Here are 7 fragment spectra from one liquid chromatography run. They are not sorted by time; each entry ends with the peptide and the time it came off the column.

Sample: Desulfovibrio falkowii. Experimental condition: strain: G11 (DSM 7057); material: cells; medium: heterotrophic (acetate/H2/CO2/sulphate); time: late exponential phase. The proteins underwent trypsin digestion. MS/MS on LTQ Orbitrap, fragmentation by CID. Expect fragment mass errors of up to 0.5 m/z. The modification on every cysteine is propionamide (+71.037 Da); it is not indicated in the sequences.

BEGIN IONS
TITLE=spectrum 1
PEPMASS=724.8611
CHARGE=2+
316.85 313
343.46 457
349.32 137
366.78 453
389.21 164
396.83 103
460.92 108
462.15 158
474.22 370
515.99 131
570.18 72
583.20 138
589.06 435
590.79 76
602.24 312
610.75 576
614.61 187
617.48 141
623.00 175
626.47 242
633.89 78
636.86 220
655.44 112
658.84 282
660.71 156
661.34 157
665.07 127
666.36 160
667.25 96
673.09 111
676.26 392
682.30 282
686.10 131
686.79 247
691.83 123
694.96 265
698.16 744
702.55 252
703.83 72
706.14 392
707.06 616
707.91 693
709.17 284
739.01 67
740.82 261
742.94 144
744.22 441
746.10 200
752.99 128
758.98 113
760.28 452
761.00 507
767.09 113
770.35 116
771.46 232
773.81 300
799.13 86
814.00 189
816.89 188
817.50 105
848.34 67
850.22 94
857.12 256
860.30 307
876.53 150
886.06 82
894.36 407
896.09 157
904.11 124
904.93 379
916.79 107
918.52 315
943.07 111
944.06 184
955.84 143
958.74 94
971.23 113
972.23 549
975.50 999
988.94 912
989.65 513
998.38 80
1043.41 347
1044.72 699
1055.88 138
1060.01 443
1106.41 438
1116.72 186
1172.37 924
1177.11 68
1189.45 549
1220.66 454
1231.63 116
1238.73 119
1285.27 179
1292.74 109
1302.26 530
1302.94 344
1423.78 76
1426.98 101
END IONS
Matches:
- DLNMDCIIAEIK	99%
Peak labels:
m/z 389.21: y3
m/z 474.22: b4
m/z 589.06: b5
m/z 610.75: y10(2+)
m/z 746.10: b6-NH3
m/z 848.34: a7
m/z 860.30: y7
m/z 975.50: y8
m/z 1106.41: y9
m/z 1189.45: b10
m/z 1220.66: y10
Eluted at 118.6 min

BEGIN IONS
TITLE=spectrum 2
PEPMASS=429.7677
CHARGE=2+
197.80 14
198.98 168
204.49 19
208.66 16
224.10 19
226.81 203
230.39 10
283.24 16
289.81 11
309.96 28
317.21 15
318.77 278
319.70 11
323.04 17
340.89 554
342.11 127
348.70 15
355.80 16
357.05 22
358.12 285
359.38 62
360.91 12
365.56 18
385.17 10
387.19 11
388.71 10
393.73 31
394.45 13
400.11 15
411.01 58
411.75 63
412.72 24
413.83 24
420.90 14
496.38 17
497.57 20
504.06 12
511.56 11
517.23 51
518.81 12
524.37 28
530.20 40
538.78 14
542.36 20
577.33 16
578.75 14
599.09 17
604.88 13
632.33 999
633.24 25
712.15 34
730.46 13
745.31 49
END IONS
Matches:
- LLDSLGLK	99%
Peak labels:
m/z 198.98: a2
m/z 226.81: b2
m/z 411.01: b4-H2O
m/z 517.23: y5
m/z 524.37: b5-H2O
m/z 542.36: b5
m/z 632.33: y6
m/z 633.24: y6+i
m/z 712.15: b7
m/z 745.31: y7
Eluted at 74.1 min

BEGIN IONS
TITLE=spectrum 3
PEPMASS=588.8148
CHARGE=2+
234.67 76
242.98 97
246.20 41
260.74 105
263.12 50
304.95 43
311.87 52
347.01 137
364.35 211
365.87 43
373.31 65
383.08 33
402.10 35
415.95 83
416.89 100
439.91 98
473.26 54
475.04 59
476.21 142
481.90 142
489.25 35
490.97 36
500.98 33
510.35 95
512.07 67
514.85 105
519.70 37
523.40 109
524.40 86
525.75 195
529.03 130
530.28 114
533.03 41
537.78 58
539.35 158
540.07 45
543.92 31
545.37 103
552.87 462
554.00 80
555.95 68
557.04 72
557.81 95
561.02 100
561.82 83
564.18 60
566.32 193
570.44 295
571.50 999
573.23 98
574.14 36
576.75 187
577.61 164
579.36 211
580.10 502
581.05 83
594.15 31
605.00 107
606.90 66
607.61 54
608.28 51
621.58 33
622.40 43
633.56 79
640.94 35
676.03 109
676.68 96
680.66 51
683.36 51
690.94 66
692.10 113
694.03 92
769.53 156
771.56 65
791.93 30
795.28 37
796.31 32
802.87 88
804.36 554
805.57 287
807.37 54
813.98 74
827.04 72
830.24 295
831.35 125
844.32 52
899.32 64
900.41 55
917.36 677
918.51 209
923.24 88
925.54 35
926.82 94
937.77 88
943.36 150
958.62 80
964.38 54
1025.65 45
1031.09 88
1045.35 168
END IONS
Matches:
- MQIKAEEISK	99%
Peak labels:
m/z 242.98: b2-NH3
m/z 347.01: y3
m/z 473.26: a4
m/z 476.21: y4
m/z 523.40: y9(2+)
m/z 580.10: prec-H2O(2+)
m/z 605.00: y5
m/z 676.03: y6
m/z 804.36: y7
m/z 830.24: b7
m/z 831.35: b7+i
m/z 899.32: y8-H2O
m/z 917.36: y8
m/z 918.51: y8+i
m/z 943.36: b8
m/z 1045.35: y9
Eluted at 31.0 min

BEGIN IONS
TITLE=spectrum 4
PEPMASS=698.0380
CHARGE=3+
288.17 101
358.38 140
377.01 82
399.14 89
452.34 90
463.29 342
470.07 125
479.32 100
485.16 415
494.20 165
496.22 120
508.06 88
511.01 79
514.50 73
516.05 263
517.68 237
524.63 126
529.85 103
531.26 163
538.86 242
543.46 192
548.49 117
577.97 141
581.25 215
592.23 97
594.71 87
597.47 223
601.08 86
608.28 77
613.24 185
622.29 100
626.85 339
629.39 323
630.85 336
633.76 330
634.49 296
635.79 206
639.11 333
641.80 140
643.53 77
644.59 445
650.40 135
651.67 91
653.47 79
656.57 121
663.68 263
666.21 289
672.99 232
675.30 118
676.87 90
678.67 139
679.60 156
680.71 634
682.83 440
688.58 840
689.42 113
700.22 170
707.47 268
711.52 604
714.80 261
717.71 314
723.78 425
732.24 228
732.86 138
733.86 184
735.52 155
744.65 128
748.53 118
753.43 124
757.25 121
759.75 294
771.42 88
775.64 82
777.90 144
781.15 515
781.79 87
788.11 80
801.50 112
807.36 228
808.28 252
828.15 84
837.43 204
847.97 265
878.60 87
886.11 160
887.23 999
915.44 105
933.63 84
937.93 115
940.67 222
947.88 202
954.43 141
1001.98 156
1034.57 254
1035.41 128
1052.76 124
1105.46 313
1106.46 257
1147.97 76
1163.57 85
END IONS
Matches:
- RLETEEKTAGGLYIPDTAK	99%
Peak labels:
m/z 399.14: b3
m/z 514.50: y5-NH3
m/z 529.85: b9(2+)
m/z 531.26: y5
m/z 608.28: y17(3+)
m/z 629.39: b5
m/z 643.53: b12(2+)
m/z 644.59: y6
m/z 781.79: b14(2+)
m/z 807.36: y7
m/z 937.93: b17(2+)
m/z 1034.57: y10
m/z 1035.41: y10+i
m/z 1105.46: y11
m/z 1106.46: y11+i
Eluted at 73.6 min

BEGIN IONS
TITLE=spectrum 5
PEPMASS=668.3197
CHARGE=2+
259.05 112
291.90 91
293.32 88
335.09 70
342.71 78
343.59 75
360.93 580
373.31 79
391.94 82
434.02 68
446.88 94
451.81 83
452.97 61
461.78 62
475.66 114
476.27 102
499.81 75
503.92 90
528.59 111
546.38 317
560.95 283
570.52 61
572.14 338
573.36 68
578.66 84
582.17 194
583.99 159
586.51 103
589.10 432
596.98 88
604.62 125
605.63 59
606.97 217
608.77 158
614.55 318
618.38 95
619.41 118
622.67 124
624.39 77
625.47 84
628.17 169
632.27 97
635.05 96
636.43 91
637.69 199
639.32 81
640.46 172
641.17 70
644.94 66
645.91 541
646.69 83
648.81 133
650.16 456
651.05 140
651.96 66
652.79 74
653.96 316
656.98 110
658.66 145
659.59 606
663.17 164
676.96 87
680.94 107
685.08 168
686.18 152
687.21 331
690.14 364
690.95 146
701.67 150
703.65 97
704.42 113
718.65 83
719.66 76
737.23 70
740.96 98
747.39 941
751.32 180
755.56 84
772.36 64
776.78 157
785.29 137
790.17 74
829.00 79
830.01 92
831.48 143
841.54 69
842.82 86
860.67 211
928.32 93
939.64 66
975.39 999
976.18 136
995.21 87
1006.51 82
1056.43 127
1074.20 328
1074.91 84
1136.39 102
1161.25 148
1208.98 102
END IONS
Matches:
- M(ox)NVDLGGSGSNLR	99%
Peak labels:
m/z 360.93: b3
m/z 546.38: y5
m/z 572.14: b5-NH3
m/z 589.10: b5
m/z 628.17: b6-H2O
m/z 645.91: b6
m/z 659.59: prec-H2O(2+)
m/z 685.08: b7-H2O
m/z 690.14: y7
m/z 690.95: y7+i
m/z 747.39: y8
m/z 772.36: b8-H2O
m/z 790.17: b8
m/z 975.39: y10
m/z 1056.43: y11-H2O
m/z 1074.20: y11
m/z 1161.25: b12
Eluted at 33.2 min

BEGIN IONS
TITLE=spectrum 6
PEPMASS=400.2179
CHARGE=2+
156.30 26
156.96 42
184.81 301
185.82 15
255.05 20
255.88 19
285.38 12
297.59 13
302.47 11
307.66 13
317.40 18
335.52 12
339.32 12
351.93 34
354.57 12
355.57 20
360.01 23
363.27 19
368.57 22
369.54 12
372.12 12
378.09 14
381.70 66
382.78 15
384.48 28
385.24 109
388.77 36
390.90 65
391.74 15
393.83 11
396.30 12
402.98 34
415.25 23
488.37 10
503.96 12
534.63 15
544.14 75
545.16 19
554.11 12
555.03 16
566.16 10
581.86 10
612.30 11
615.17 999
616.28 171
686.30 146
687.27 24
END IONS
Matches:
- LAAENPGK	95%
Peak labels:
m/z 156.96: a2
m/z 184.81: b2
m/z 385.24: b4
m/z 415.25: y4
m/z 544.14: y5
m/z 545.16: y5+i
m/z 615.17: y6
m/z 616.28: y6+i
m/z 686.30: y7
m/z 687.27: y7+i
Eluted at 7.4 min

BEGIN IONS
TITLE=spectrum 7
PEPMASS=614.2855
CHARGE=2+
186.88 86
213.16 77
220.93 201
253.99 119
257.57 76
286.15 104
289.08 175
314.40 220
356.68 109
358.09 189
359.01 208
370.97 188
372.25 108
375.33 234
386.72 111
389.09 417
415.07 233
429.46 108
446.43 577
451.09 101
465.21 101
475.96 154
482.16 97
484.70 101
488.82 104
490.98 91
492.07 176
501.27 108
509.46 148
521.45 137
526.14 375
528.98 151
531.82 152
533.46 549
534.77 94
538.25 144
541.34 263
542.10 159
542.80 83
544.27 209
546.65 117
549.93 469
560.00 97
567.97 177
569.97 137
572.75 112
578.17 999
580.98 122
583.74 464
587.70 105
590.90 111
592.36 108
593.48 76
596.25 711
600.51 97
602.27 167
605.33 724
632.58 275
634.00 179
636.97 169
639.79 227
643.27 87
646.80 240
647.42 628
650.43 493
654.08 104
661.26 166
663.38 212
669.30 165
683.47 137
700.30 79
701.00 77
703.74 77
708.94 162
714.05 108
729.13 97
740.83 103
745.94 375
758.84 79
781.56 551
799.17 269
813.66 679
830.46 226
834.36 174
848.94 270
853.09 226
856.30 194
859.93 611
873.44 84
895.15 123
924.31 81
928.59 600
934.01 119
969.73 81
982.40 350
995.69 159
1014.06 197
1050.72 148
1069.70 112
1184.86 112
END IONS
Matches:
- ADIDYGFAEAR	99%
Peak labels:
m/z 375.33: y3
m/z 446.43: y4
m/z 521.45: y9(2+)
m/z 578.17: b5
m/z 605.33: prec-H2O(2+)
m/z 650.43: y6
m/z 813.66: y7
m/z 928.59: y8
m/z 982.40: b9
Eluted at 69.5 min